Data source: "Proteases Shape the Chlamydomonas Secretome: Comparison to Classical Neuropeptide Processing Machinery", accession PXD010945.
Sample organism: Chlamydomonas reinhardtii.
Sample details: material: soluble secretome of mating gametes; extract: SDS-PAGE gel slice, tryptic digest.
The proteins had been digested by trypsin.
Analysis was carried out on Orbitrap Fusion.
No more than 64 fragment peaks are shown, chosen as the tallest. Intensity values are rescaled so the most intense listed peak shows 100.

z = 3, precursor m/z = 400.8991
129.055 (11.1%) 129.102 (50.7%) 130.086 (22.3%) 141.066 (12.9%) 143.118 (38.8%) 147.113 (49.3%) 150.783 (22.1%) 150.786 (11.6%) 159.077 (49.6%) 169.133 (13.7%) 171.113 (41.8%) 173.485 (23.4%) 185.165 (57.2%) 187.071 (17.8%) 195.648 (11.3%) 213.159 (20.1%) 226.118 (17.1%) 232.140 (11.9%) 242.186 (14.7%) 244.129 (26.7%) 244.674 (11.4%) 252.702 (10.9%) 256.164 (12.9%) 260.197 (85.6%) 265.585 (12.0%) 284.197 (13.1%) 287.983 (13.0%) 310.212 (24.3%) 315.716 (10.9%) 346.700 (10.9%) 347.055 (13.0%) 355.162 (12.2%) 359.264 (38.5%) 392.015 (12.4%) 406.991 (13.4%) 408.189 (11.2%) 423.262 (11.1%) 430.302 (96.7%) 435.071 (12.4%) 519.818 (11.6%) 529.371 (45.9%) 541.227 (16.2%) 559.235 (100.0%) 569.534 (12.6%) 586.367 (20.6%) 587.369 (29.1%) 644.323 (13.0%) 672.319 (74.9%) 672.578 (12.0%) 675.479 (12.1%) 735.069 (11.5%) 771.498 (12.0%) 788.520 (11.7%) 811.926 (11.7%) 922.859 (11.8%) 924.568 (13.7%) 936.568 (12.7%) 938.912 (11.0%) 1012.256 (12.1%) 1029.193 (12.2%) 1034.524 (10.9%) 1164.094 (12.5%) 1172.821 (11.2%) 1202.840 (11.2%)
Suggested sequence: DADKEIVAVIK (99%)
Modifications: none; Calculated mass: 1199.6762 Da; Bonds covered: 8 of 10; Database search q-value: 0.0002; From protein: isoleucine--tRNA ligase (CHLRE_16g651750v5, A8J9F3); Residues: 395-405; Protein's organism: Chlamydomonas reinhardtii; Measured neutral mass: 1199.675 Da
Peak labels:
129.102,y1-H2O
130.086,y1-NH3
143.118,internal-VA-CO
147.113,y1
159.077,a2
171.113,internal-VA
185.165,internal-IV-CO
187.071,b2
213.159,internal-IV
242.186,y2-H2O
244.129,internal-DK
260.197,y2
284.197,internal-IVA
359.264,y3
430.302,y4
529.371,y5
541.227,b5-H2O
559.235,b5
644.323,a6
672.319,b6
771.498,y7